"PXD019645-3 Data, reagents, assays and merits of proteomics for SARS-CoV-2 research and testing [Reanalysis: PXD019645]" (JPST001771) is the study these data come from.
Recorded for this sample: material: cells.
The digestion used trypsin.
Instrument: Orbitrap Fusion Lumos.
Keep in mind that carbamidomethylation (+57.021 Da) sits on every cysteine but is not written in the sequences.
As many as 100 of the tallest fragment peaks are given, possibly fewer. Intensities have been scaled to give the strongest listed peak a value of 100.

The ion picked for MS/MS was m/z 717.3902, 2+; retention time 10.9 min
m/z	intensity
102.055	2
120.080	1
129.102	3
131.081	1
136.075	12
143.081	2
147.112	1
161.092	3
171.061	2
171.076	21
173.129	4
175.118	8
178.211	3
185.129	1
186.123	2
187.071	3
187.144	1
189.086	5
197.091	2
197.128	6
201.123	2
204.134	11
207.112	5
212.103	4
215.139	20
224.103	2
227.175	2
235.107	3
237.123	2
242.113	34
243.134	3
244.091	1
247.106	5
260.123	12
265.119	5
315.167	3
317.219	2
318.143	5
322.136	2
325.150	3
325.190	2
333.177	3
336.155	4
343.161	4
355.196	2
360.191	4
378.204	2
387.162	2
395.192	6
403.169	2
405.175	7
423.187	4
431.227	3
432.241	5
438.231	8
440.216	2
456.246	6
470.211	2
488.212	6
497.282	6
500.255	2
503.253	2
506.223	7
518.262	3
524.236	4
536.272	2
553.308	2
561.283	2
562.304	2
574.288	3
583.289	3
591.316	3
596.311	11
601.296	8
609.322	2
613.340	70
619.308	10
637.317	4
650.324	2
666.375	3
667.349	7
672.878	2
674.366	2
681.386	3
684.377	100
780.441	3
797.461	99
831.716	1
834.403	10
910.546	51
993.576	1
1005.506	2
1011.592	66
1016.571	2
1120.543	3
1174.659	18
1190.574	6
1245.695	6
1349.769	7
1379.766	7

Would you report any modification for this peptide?
No, none.

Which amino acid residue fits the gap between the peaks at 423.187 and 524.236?
The interval measures 101.049 and matches threonine (T), residue mass 101.048.

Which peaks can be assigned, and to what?
175.12 → y1+
613.34 → y5+
684.38 → y6+
797.46 → y7+
910.55 → y8+
1011.59 → y9+
1174.66 → y10+
1245.70 → y11+
189.09 → b2+
260.12 → b3+
423.19 → b4+
524.24 → b5+
637.32 → b6+
596.31 → y5-NH3+
667.35 → y6-NH3+
780.44 → y7-NH3+
993.58 → y9-H2O+
171.08 → b2-H2O+
242.11 → b3-H2O+
405.18 → b4-H2O+
506.22 → b5-H2O+
619.31 → b6-H2O+
161.09 → a2+
395.19 → a4+
609.32 → a6+
185.13 → int IA
187.14 → int TL-CO
197.13 → int TL-H2O
207.11 → int AY-CO
212.10 → int PN
215.14 → int TL
227.18 → int LI
235.11 → int AY
237.12 → int YT-CO
247.11 → int YT-H2O
265.12 → int YT
318.14 → int AYT-H2O
322.14 → int SAY
336.16 → int AYT
360.19 → int YTL-H2O
378.20 → int YTL
136.08 → imm. Y

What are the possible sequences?
TSAYTLIAPNINR, very high, 99%

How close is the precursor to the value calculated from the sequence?
Calc. m/z 717.3910, error -1.1 ppm.

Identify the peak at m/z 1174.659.
Ion: y10+. m/z: 1174.659. Corresponds to the last 10 residues (YTLIAPNINR), charge 1+.

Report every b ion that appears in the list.
b2, b3, b4, b5 and b6.